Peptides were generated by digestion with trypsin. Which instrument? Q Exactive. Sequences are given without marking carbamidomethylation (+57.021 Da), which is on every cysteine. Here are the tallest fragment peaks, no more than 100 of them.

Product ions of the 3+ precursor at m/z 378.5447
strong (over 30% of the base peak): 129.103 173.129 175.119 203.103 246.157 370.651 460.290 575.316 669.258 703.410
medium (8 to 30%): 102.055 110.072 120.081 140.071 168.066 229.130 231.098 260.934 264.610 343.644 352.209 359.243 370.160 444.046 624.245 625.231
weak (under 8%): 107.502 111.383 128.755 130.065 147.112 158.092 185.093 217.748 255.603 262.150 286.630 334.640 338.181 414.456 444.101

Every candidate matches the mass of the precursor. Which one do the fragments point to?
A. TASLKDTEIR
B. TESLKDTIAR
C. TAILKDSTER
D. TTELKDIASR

Best fit: B

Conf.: 0.99
Annotation: 102.06 -> imm. E, 158.09 -> y1-NH3, 175.12 -> y1, 203.10 -> a2, 229.13 -> y2-NH3, 231.10 -> b2, 246.16 -> y2, 352.21 -> y6++, 359.24 -> y3, 460.29 -> y4, 575.32 -> y5, 703.41 -> y6